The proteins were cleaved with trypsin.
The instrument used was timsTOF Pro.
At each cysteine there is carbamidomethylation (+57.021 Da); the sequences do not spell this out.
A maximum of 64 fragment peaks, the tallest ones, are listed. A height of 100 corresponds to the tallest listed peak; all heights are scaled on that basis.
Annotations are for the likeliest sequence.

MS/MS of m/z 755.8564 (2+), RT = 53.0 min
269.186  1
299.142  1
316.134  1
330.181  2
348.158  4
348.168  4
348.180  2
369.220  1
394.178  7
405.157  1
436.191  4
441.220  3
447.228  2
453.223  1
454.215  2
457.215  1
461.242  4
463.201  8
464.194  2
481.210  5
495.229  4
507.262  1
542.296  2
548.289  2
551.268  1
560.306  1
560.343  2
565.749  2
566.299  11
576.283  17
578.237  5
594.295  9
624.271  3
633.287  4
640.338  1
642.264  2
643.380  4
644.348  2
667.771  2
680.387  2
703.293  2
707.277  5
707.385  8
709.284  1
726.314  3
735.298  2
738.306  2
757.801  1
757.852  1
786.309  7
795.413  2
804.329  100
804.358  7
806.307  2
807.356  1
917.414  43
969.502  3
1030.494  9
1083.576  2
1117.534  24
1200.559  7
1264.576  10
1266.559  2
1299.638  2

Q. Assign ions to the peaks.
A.
464.19 y3 +ECR
578.24 y4 +N
707.28 y5 +E
804.33 y6 +P
917.41 y7 +L
1030.49 y8 +L
1117.53 y9 +S
1264.58 y10 +M(ox)
394.18 b3 +FVM(ox)
481.21 b4 +S
594.30 b5 +L
707.39 b6 +L
786.31 y6-H2O
624.27 y10-NH3^2+
1299.64 y11-CH4SO
330.18 b3-CH4SO
463.20 b4-H2O
576.28 b5-H2O
643.38 b6-CH4SO
566.30 a5
348.16 M(ox)SL internal
447.23 VM(ox)SL internal
461.24 M(ox)SLL internal

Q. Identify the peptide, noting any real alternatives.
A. FVM(ox)SLLPENECR (99%)

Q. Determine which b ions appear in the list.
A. b3, b4, b5 and b6.

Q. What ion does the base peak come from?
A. At m/z 804.329 the ion is y6, which denotes the last 6 residues (PENECR), charge 1+.

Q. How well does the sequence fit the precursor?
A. The theoretical value, m/z 755.8551, yields a relative error of +1.8 ppm.

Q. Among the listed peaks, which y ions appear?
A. y3, y4, y5, y6, y7, y8, y9 and y10.